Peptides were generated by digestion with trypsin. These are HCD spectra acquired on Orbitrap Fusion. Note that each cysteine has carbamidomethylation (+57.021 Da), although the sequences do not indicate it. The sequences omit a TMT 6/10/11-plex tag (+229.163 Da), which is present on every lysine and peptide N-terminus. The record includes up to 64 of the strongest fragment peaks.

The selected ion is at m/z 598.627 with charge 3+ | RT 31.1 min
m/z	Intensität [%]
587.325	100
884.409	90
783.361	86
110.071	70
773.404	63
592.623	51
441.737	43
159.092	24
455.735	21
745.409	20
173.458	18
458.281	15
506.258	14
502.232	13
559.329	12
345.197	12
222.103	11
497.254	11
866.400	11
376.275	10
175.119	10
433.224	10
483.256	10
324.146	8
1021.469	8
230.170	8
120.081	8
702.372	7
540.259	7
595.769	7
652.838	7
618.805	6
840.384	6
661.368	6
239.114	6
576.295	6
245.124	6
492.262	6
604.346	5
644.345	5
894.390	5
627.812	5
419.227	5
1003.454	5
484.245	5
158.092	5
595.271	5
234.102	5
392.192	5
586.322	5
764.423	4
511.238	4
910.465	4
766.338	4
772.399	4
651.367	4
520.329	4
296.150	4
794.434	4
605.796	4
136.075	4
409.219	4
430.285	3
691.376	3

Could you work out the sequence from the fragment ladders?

The precursor ion (m/z 598.627, charge 3+) has a neutral mass of 1792.859 Da.

y series, reading in from the C-terminus, initial value water plus a proton (19.018):
y1 175.119: +156.101 = R
y3 409.219: +234.100 = possibly A + Y, or F + S, or H + P (order not shown)
y4 540.259: +131.040 = M
y6 783.361: +243.102 = possibly D + Q, or E + N, or G + W (order not shown)
y7 884.409: +101.048 = T
y8 1021.469: +137.060 = H
Subtract the last y ion from the whole peptide (MH+): 772.40 = residues not identified by this step

b series | from N-terminus | start H+ (1.007):
b1 345.197: +344.190 = D with the terminal +229.16
b2 458.281: +113.084 = L/I
b3 587.325: +129.044 = E
b4 773.404: +186.079 = W
b5 910.465: +137.061 = H

Sequence with mass gaps: DLEWHT[243.102 Da]M[234.100 Da]R. Read L as L or I.

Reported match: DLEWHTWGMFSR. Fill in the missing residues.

WG accounts for the 243.102 gap (calc. 243.101).
FS accounts for the 234.100 gap (calc. 234.100).
Peptide mass: 1792.856 Da (calculated).

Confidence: 99%
Peak assignments: 175.119 (y1), 409.219 (y3), 540.259 (y4), 783.361 (y6), 884.409 (y7), 1021.469 (y8), 511.238 (y8²⁺), 345.197 (b1), 458.281 (b2), 587.325 (b3), 773.404 (b4), 910.465 (b5), 455.735 (b5²⁺), 506.258 (b6²⁺), 627.812 (b8²⁺), 158.092 (y1-NH3), 245.124 (y2-NH3), 766.338 (y6-NH3), 866.400 (y7-H2O), 1003.454 (y8-H2O), 502.232 (y8-H2O²⁺), 595.271 (y9-H2O²⁺), 595.769 (y9-NH3²⁺), 497.254 (b6-H2O²⁺), 618.805 (b8-H2O²⁺), 430.285 (a2), 559.329 (a3), 745.409 (a4), 592.623 (precursor-H2O³⁺), 239.114 (HT internal), 296.150 (WH-CO internal), 324.146 (WH internal), 110.071 (immonium H), 120.081 (immonium F), 159.092 (immonium W), 230.170 (intact tag)